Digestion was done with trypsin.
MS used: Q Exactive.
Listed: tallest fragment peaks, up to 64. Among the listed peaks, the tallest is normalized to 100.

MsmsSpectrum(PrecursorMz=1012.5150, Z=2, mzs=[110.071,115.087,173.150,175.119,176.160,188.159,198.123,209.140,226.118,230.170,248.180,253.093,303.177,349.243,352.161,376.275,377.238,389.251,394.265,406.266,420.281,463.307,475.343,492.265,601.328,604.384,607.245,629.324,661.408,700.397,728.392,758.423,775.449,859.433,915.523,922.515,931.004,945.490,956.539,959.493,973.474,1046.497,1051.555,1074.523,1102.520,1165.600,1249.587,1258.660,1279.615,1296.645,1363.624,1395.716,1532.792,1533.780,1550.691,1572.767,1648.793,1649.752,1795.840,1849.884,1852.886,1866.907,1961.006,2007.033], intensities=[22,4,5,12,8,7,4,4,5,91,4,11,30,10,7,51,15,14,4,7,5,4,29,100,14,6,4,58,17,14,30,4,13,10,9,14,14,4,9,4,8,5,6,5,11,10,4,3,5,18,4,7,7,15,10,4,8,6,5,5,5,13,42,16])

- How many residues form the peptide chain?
  Length: 13 residues.

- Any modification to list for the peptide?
  The answer is yes: a TMT 6/10/11-plex tag on the N-terminus and a TMT 6/10/11-plex tag on K13.

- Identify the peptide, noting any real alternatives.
  * (+229.16)-FDHVMNEFNGEVK(+229.16), 0.99

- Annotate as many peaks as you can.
  376.275 (y1), 475.343 (y2), 604.384 (y3), 661.408 (y4), 775.449 (y5), 922.515 (y6), 1051.555 (y7), 1165.600 (y8), 1296.645 (y9), 1395.716 (y10), 377.238 (b1), 492.265 (b2), 629.324 (b3), 728.392 (b4), 859.433 (b5), 973.474 (b6), 1102.520 (b7), 1249.587 (b8), 1363.624 (b9), 758.423 (y5-NH3), 1279.615 (y9-NH3), 349.243 (a1), 601.328 (a3), 700.397 (a4), 1074.523 (a7), 253.093 (DH internal), 352.161 (DHV internal), 110.071 (imm. H), 230.170 (whole tag)